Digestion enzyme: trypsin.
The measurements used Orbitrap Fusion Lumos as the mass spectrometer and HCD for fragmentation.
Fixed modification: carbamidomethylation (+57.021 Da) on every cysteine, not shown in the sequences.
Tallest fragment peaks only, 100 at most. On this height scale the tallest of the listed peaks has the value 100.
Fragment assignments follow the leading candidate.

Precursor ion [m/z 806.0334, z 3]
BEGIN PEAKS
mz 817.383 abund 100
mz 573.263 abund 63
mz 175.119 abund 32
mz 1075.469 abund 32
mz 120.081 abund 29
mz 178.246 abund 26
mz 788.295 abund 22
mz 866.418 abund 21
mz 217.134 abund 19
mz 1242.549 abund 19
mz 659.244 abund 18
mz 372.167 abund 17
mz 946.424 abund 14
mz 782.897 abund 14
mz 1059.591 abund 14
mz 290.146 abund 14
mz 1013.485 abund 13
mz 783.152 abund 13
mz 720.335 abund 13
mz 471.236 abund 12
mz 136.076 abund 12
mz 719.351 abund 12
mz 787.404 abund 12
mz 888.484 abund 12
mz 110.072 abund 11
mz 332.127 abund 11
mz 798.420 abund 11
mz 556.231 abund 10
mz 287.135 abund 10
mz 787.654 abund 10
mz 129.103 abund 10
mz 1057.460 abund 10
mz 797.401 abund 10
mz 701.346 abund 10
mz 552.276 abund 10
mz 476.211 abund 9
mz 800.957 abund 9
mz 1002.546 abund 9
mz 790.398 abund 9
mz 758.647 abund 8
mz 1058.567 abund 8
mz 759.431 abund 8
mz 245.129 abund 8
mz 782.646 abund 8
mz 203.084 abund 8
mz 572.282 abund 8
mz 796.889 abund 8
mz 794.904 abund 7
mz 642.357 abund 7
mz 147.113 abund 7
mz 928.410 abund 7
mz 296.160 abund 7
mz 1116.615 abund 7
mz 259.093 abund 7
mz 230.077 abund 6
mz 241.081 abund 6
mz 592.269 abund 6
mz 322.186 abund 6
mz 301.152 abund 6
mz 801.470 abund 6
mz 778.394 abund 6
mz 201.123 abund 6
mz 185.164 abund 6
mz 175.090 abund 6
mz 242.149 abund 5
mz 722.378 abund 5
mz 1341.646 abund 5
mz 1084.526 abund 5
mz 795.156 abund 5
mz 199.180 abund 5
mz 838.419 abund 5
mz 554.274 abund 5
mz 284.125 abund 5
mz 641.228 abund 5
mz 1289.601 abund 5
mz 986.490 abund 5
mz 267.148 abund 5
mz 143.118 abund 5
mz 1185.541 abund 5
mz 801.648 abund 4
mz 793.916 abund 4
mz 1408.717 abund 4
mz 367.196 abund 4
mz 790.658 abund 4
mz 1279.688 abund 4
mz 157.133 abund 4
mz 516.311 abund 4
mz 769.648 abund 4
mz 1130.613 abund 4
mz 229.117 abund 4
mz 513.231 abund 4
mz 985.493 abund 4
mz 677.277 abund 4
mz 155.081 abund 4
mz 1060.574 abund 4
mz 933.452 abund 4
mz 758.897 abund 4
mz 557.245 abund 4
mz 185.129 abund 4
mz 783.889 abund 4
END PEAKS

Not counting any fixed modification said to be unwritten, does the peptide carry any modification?
Yes; deamidation on N9.

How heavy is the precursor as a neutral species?
2415.078 Da [(m/z − 1.00728) × 3].

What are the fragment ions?
110.07 Imm-H
120.08 Imm-F
136.08 Imm-Y
155.08 internal PG
175.12 y1
201.12 internal VT
217.13 internal PF-CO
229.12 internal VE
230.08 internal N[Deamidated]GG
241.08 internal EE-H2O
245.13 internal PF
259.09 internal EE
284.13 internal PGE
287.14 y5 2+
290.15 y2
372.17 b3
471.24 b4
476.21 y4
554.27 b5-H2O
556.23 y5-NH3
572.28 b5
573.26 y5
701.35 b6-H2O
719.35 b6
720.34 y6
817.38 y7
838.42 a7
866.42 b7
928.41 y8-H2O
946.42 y8
985.49 a8
986.49 a8 iso1
1013.49 b8
1057.46 y9-H2O
1075.47 y9
1185.54 b10
1242.55 b11

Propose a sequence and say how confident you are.
- YAHVTFFFN[Deamidated]GGVEEPFPGEDR | 95%

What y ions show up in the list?
y1, y2, y4, y5, y6, y7, y8 and y9.

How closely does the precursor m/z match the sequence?
Error -1.0 ppm vs. calculated m/z 806.0342.